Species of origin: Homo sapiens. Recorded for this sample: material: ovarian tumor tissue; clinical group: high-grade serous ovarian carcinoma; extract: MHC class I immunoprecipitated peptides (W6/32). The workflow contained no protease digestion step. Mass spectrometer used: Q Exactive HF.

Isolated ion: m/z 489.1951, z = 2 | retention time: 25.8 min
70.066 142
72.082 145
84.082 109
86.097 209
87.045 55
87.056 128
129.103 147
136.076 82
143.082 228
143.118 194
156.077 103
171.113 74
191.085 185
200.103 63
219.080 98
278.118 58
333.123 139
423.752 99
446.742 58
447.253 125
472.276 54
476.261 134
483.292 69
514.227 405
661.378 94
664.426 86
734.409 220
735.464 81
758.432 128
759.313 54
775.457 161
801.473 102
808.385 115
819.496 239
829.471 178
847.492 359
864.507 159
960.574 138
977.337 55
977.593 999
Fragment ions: 156.077 y(1)+, 514.227 y(5)+, 759.313 y(7)+, 219.080 b(2)+, 333.123 b(3)+, 191.085 a(2)+, 70.066 imm. P, 87.056 imm. N
Top candidate: SMNMPSSSH
Match confidence: firm
PTMs: none; Elemental formula: C37H60N12O15S2; Precursor error: +1.4 ppm; Bonds covered: 4 of 8; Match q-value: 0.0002; From protein: Protein SSXT (SS18, Q15532); Location: 149-157; Taxon: Homo sapiens; Measured neutral mass: 976.376 Da; Order not shown by the fragments: S1-M2, P5-S8